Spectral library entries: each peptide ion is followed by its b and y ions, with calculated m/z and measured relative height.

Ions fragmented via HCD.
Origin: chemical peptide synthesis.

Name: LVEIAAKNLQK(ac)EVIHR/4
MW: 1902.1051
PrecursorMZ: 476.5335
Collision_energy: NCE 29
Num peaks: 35
156.593 30 y2++
175.119 200 y1
213.135 30 y3++
213.160 460 b2
262.669 30 y4++
312.178 270 y2
327.190 10 y5++
342.202 130 b3
412.243 120 y6++
425.262 390 y3
436.258 40 y10+++
455.286 30 b4
459.937 60 y11+++
460.601 20 b12+++
476.272 130 y7++
483.616 220 y12+++
521.311 170 y13+++
524.330 360 y4
526.324 20 b5
532.814 60 y8++
564.325 90 y14+++
589.836 120 y9++
597.361 40 b6
653.373 400 y5
653.883 270 y10++
689.402 380 y11++
690.398 110 b12++
724.920 999 y12++
781.462 230 y13++
796.475 30 b14++
823.478 270 y6
845.984 60 y14++
951.537 90 y7
1064.621 60 y8
1178.664 80 y9

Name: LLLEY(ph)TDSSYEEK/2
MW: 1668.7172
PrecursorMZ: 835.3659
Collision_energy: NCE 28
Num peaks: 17
147.113 50 y1
227.175 759 b2
276.155 80 y2
340.259 130 b3
405.198 100 y3
469.302 30 b4
568.261 50 y4
655.293 130 y5
665.740 140 y10++
722.282 999 y11++
742.325 200 y6
778.824 90 y12++
857.352 180 y7
958.400 390 y8
1201.430 679 y9
1330.472 490 y10
1443.556 460 y11

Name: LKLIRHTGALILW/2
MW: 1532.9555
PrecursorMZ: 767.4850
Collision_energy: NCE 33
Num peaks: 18
205.097 210 y1
242.186 40 b2
318.181 170 y2
355.270 30 b3
460.295 50 b8++
495.814 599 b9++
552.356 999 b10++
608.898 390 b11++
624.456 30 b5
665.440 90 b12++
761.514 20 b6
990.621 90 b9
1066.616 10 y9
1103.705 160 b10
1179.700 10 y10
1216.789 110 b11
1292.784 30 y11
1329.873 20 b12

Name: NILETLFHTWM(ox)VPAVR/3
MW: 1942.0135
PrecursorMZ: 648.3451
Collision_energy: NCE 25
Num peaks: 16
175.119 10 y1
228.134 280 b2
341.218 70 b3
442.277 60 y4
470.261 20 b4
541.346 20 y5
556.787 40 y9++
630.321 50 y10++
686.863 40 y11++
688.381 20 y6
737.387 150 y12++
801.909 310 y13++
858.451 999 y14++
874.460 20 y7
975.508 30 y8
1112.567 20 y9